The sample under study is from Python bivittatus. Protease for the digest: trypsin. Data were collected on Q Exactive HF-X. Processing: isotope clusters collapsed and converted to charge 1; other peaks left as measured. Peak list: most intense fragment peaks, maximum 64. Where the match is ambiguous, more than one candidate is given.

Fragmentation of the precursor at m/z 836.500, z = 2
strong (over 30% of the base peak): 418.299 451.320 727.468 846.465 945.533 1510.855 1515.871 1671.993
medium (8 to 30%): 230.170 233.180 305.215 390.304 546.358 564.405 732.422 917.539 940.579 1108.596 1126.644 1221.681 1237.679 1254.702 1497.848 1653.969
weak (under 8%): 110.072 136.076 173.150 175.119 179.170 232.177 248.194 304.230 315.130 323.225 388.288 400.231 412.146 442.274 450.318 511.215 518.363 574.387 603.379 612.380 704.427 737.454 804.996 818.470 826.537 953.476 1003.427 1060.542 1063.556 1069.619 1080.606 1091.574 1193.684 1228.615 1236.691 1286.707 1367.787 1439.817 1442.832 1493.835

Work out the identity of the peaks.
136.076 is Imm-Y | 305.215 is tag ion | 315.130 is internal QGE | 390.304 is a1 | 418.299 is b1 | 451.320 is y1 | 518.363 is a2 | 546.358 is b2 | 564.405 is y2 | 603.379 is b3 | 704.427 is a4 | 727.468 is y3 | 732.422 is b4 | 818.470 is a5 | 826.537 is y4 | 846.465 is b5 | 917.539 is a6 | 940.579 is y5 | 945.533 is b6 | 1069.619 is y6 | 1080.606 is a7 | 1091.574 is b7-NH3 | 1108.596 is b7 | 1126.644 is y7 | 1193.684 is a8 | 1221.681 is b8 | 1236.691 is y8-H2O | 1237.679 is y8-NH3 | 1254.702 is y8 | 1671.993 is precursor

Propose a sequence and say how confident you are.
[TMTpro]-IQGENVYIK[TMTpro] [0.99]

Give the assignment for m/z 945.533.
The peak at m/z 945.533 comes from b6, that is, the first 6 residues (IQGENV), charge 1+.